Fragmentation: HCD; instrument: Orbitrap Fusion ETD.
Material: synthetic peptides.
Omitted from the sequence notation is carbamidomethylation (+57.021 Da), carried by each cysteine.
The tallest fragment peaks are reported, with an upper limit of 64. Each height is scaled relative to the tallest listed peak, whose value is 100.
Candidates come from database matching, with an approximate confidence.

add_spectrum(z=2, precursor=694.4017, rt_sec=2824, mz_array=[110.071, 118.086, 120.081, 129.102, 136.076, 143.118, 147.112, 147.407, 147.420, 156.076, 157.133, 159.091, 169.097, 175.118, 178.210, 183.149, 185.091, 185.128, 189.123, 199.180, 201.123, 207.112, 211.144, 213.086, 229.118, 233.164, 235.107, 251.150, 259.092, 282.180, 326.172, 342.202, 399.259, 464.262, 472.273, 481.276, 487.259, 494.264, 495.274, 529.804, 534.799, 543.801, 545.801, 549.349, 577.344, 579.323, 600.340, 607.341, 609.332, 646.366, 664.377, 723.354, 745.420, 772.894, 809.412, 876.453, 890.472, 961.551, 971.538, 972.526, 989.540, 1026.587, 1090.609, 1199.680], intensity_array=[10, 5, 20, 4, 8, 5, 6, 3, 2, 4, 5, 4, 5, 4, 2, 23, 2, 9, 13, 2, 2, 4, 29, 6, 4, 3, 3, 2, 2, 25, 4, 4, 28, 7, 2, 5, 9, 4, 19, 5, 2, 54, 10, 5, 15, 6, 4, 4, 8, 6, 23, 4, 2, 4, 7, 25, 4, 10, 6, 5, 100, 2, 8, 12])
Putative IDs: {"VLNHLSPDLPLAV": "near certain"}
Mods: none
Chemical formula: C64H106N16O18
Calculated mass: 1386.7871 Da
Share of listed intensity explained: 74%
Termini: one end was not made by the enzyme
Order not fixed by the main ion series: V1-H4, P7-D8
Marked peaks: 110.07: H immonium, 118.09: y1, 157.13: internal LA-CO, 183.15: internal LP-CO, 185.09: internal SP, 185.13: internal LA, 189.12: y2, 201.12: internal LS, 211.14: internal LP, 213.09: internal PD, 229.12: internal DL, 251.15: internal HL, 282.18: internal PLA, 326.17: internal PDL, 399.26: y4, 464.26: b4, 495.27: b9 2+, 534.80: b10-H2O 2+, 543.80: b10 2+, 549.35: a5, 577.34: b5, 579.32: y11-H2O 2+, 600.34: b11 2+, 607.34: internal PDLPLA, 646.37: b6-H2O, 664.38: b6, 876.45: b8, 961.55: a9, 971.54: b9-H2O, 972.53: b9-H2O isotope, 989.54: b9, 1199.68: b11